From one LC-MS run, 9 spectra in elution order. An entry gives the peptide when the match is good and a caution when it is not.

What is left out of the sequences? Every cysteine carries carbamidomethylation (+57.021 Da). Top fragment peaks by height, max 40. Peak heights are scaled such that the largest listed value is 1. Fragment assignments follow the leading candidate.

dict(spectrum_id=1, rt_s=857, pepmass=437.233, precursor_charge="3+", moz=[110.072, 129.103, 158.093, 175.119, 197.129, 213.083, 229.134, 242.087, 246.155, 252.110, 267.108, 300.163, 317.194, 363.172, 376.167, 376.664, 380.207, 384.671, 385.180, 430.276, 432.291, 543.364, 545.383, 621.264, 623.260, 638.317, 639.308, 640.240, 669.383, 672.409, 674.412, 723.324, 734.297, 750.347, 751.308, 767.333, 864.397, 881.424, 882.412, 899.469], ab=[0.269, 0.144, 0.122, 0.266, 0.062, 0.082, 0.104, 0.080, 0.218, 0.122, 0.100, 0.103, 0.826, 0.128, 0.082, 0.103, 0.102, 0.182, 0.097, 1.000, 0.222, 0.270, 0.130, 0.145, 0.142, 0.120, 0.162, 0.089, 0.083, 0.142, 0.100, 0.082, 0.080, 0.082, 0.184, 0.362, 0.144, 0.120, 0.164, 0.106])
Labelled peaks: y1 (175.119); y2 (246.155); y3 (317.194); y4 (430.276); y5 (543.364); y6 (672.409); b3 (380.207); b6 (767.333); y1-NH3 (158.093); y3-NH3 (300.163); b3-NH3 (363.172); b5-NH3 (621.264); internal-NH (252.110); internal-HE (267.108); imm. H (110.072)
Call: KNHEEELLAAR 99%

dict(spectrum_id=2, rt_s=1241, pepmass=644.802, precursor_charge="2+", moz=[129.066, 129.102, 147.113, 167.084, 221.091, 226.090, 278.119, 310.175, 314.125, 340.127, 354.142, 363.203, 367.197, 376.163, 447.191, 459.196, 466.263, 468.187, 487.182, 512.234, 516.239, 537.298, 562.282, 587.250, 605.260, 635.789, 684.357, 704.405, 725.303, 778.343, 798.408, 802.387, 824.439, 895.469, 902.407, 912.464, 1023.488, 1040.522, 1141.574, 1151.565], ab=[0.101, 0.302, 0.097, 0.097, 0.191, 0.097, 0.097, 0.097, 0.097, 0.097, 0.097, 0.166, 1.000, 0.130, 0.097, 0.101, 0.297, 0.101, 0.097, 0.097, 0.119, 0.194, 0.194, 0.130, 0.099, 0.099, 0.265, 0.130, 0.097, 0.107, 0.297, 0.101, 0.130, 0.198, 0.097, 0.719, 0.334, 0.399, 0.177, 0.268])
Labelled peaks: y1 (147.113); y2 (310.175); y3 (367.197); y4 (466.263); y5 (537.298); y7 (798.408); y8 (912.464); y9 (1040.522); y10 (1141.574); y1-H2O (129.102); y9-NH3 (1023.488); y10-H2O++ (562.282); parent-H2O++ (635.789); internal-GY (221.091); internal-NNF (376.163)
Call: M(+15.99)TQNNFAVGYK 99%

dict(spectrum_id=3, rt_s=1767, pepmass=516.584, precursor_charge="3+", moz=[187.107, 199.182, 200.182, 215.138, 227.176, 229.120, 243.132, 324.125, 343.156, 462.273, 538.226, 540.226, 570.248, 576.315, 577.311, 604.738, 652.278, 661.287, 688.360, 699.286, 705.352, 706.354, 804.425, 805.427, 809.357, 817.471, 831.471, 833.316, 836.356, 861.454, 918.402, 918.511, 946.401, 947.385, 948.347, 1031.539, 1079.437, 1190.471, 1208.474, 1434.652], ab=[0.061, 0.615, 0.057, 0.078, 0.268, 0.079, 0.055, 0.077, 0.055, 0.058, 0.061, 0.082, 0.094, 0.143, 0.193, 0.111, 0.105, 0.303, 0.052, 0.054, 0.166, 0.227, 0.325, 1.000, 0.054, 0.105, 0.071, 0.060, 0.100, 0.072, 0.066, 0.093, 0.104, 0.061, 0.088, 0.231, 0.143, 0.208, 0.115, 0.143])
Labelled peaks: y5 (570.248); y6 (699.286); y7 (836.356); y9 (1079.437); y9++ (540.226); y10 (1208.474); y10++ (604.738); y11++ (661.287); y12 (1434.652); b2 (227.176); y2-H2O (229.120); y8-H2O (947.385); y10-H2O (1190.471); y11-H2O++ (652.278); a2 (199.182); internal-LE-CO (215.138); internal-LE (243.132)
Call: ILLENEHEGHEDL 99%

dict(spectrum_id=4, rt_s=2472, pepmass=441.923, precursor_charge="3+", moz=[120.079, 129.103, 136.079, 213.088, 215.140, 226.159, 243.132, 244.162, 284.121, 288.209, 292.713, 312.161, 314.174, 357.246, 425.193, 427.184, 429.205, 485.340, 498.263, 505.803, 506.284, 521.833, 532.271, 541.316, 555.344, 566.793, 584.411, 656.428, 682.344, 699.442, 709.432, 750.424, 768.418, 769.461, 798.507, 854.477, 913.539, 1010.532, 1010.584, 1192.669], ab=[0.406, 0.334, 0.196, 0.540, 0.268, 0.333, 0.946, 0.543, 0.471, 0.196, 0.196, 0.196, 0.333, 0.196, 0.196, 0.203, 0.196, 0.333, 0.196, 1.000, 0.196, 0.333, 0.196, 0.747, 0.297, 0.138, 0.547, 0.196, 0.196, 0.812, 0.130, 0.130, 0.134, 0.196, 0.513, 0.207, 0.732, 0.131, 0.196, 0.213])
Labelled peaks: y2 (244.162); y3 (357.246); y4 (485.340); y5 (584.411); y5++ (292.713); y6 (699.442); y7 (798.507); y8 (913.539); y9 (1010.584); y9++ (505.803); y10++ (541.316); b2 (243.132); b3 (314.174); y1-H2O (129.103); y11-H2O (1192.669); a2 (215.140); internal-PD (213.088); internal-PDVD (427.184)
Call: IEAPDVDVKLPK 99%

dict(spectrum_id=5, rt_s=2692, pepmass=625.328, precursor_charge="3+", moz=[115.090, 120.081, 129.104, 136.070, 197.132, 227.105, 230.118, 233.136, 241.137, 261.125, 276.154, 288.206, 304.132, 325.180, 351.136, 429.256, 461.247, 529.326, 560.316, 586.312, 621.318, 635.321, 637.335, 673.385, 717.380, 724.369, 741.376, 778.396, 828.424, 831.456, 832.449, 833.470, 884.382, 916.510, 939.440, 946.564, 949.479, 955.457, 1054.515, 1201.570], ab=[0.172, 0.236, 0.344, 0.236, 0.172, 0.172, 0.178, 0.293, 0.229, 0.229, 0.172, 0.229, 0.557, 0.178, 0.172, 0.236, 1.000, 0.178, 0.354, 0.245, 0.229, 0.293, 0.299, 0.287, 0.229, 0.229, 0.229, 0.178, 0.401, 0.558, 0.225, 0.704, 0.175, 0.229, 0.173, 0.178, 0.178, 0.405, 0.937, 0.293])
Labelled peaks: y5 (461.247); y6 (560.316); b7 (741.376); b8 (828.424); b10 (1054.515); b11 (1201.570); b6-NH3 (637.335); b7-NH3 (724.369); imm. F (120.081)
Call: RPGELTSSPEFIVGGATR 90%

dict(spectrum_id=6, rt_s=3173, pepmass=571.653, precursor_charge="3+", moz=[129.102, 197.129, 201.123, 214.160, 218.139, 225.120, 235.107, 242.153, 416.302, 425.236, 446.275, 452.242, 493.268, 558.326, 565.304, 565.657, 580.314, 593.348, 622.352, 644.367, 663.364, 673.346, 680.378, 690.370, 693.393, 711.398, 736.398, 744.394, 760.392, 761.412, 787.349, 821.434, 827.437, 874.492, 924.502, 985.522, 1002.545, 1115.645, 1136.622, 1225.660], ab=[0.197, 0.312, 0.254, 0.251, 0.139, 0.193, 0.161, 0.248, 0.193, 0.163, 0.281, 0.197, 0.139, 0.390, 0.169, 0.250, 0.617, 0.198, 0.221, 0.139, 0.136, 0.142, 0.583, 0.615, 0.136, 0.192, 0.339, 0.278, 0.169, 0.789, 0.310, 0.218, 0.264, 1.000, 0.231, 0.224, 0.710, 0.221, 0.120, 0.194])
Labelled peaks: y3 (416.302); y5 (690.370); y6 (761.412); y7 (874.492); y8 (1002.545); y9 (1115.645); y9++ (558.326); y10++ (622.352); y12++ (736.398); b2 (242.153); b6 (711.398); y5-NH3 (673.346); y6-NH3 (744.394); y8-NH3 (985.522); y8-NH3++ (493.268); b2-NH3 (225.120); b4-H2O (452.242); b5-H2O (580.314); b6-H2O (693.393); parent-H2O+++ (565.657)
Call: QLDLQLQLANCKIR 99%

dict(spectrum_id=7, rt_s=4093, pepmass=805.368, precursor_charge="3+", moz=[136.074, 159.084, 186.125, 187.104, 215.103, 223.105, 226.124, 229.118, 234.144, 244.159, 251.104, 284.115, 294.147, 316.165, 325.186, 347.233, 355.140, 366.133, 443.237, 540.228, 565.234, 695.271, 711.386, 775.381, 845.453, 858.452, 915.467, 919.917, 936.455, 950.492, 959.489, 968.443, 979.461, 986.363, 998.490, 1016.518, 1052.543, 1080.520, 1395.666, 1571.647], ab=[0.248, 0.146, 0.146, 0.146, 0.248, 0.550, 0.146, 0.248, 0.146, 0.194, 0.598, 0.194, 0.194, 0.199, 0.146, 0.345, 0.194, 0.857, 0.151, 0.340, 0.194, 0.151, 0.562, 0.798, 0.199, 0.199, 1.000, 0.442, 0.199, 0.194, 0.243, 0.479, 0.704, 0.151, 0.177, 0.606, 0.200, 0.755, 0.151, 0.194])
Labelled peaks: y2 (234.144); y3 (347.233); y16++ (919.917); y17++ (968.443); b2 (251.104); b3 (366.133); a2 (223.105); imm. Y (136.074)
Call: SYDIPPPSM(+15.99)DADHDFYSIISK 90%

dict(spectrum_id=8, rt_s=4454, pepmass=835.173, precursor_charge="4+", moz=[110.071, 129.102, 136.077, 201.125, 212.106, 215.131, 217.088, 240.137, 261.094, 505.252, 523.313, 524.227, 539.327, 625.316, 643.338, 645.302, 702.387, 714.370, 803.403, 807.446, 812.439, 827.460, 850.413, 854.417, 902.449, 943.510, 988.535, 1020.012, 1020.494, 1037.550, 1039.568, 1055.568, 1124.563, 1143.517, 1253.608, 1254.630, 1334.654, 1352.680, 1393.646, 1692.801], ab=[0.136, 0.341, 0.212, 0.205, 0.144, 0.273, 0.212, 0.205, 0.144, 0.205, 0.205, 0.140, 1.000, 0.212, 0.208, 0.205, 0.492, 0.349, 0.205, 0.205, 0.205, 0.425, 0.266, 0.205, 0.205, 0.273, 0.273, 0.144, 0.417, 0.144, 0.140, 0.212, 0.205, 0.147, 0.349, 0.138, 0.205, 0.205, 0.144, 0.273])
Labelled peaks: y5 (539.327); y6 (702.387); y9 (1037.550); y10 (1124.563); y11 (1253.608); y12 (1352.680); b7 (643.338); b8 (714.370); b9 (827.460); b11 (1055.568); y12-H2O (1334.654); imm. Y (136.077)
Call: ALKSGDAAIVEM(+15.99)IPGKPMCVESFSTYPPLGR 45% / ALKSGDAAIVEMIPGKPM(+15.99)CVESFSTYPPLGR 45%
Same sequence; the site is what is uncertain.

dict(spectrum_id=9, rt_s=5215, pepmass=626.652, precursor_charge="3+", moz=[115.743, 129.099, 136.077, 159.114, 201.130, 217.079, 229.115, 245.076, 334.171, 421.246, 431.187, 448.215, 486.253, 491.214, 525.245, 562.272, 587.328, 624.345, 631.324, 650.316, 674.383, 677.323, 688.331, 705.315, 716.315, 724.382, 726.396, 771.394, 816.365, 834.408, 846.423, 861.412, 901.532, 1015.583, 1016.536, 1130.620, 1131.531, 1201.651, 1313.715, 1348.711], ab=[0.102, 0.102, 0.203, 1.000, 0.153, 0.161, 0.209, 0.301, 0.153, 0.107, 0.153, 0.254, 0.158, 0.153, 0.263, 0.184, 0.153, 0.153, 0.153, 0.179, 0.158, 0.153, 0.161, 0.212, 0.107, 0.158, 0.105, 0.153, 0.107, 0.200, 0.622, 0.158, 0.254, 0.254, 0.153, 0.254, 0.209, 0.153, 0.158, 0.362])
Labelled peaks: y4 (448.215); y6 (674.383); y9 (1015.583); y10 (1130.620); y11 (1201.651); y12 (1348.711); y13++ (724.382); y15++ (846.423); b4 (431.187); b6 (677.323); y7-NH3 (771.394); a2 (159.114); internal-DEVF (491.214)
Call: SVDEVFADVKNILDKEG 90%

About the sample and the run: Species of origin: Cyprinus carpio. Experimental condition: material: skin mucus; treatment: Ichthyophthirius multifiliis exposure by cohabitation; time: 9 days post-exposure; group: exposed 9 days. Digestion: trypsin. MS used: TripleTOF 5600.